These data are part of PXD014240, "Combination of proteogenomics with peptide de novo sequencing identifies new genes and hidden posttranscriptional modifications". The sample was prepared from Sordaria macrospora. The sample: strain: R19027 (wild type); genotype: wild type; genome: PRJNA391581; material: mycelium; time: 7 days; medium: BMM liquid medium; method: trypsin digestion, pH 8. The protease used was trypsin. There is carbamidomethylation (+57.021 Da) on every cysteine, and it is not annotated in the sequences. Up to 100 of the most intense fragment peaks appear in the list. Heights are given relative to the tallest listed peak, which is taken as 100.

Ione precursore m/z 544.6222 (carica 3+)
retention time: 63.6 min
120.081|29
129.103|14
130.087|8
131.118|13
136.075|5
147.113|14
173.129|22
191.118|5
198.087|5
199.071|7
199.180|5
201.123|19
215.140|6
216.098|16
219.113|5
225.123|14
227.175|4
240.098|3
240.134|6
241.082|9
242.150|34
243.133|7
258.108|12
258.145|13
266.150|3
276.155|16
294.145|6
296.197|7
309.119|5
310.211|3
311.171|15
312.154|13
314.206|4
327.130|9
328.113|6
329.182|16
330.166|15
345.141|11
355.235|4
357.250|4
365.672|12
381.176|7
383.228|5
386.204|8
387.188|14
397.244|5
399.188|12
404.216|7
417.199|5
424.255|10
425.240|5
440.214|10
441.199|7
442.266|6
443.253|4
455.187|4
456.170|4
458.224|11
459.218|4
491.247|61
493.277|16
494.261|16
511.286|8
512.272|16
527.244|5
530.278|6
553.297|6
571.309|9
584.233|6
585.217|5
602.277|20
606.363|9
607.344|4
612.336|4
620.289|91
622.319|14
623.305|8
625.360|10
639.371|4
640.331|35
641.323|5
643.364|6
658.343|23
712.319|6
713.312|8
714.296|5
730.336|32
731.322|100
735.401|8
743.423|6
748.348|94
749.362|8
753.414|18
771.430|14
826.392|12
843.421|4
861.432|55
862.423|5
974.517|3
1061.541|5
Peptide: IQSLESLLQESQEK (prob. 0.99)
Modified residues: none
Molecular formula: C69H118N18O27
Theoretical neutral mass: 1630.8414 Da
Precursor error: +2.1 ppm
Neutral mass: 1630.845 Da
Assignments:
y1-H2O	129.103
y1-NH3	130.087
y1	147.113
int. SL-CO	173.129
int. QS-H2O	198.087
int. LL-CO	199.180
int. SL	201.123
int. LE-CO	215.140
int. QS	216.098
b2-NH3	225.123
int. LL	227.175
int. QE-H2O	240.098
b2	242.150
int. LE	243.133
int. QE	258.108
y2-H2O	258.145
y2	276.155
int. SLL-H2O	296.197
b3-H2O	311.171
b3-NH3	312.154
int. SLL	314.206
int. QES-H2O	327.130
b3	329.182
int. SLE	330.166
int. QES	345.141
int. LLQ	355.235
y6-H2O^2	365.672
y3-H2O	386.204
y3-NH3	387.188
y3	404.216
int. SLES	417.199
b4-H2O	424.255
b4-NH3	425.240
b4	442.266
int. LESL	443.253
int. QSLE	458.224
y4	491.247
b5-H2O	553.297
b5	571.309
y5-H2O	602.277
y5	620.289
b6-H2O	640.331
b6	658.343
y6-H2O	730.336
y6-NH3	731.322
y6	748.348
b7-H2O	753.414
b7	771.430
y7-H2O	843.421
y7	861.432
y8	974.517
y9	1061.541